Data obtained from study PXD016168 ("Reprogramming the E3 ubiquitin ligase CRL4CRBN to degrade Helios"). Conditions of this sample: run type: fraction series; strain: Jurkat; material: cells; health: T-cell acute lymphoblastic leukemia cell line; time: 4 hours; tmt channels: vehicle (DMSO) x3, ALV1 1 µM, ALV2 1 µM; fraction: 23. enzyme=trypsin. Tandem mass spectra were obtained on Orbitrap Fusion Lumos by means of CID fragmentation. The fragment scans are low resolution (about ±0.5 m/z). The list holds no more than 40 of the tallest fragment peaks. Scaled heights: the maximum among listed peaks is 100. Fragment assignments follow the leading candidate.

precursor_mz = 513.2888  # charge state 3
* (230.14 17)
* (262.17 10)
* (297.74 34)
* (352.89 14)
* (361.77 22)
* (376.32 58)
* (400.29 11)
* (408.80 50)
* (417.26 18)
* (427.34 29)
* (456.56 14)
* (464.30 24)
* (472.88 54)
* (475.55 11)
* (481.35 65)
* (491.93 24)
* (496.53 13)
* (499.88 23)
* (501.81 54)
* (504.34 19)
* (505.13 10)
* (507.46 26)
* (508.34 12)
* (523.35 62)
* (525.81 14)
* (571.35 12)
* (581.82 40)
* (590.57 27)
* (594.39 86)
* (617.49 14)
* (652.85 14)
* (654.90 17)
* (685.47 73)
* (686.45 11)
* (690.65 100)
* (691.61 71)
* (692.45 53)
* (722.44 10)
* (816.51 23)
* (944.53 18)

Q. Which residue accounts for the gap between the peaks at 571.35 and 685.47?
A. The difference is 114.12, which corresponds to asparagine (N), residue mass 114.04.

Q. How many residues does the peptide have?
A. Peptide length = 9 residues.

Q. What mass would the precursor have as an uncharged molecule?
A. 1536.845 Da, calculated as (m/z − 1.00728) × 3.

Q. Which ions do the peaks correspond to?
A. {"376.32": "y1 +K[TMT6plex]", "523.35": "y2 +M[Oxidation]", "262.17": "y2^2+", "594.39": "y3 +A", "297.74": "y3^2+", "722.44": "y4 +Q", "361.77": "y4^2+", "427.34": "y5^2+ +M", "571.35": "b3 +[TMT6plex]-LEV", "685.47": "b4 +N", "816.51": "b5 +M", "408.80": "b5^2+", "944.53": "b6 +Q", "472.88": "b6^2+", "581.82": "b8^2+ +AM[Oxidation]", "507.46": "precursor-18^3+", "686.45": "b4 isotope"}

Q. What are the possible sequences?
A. [TMT6plex]-LEVNMQAM[Oxidation]K[TMT6plex]
Estimated confidence: very strong
Next best: -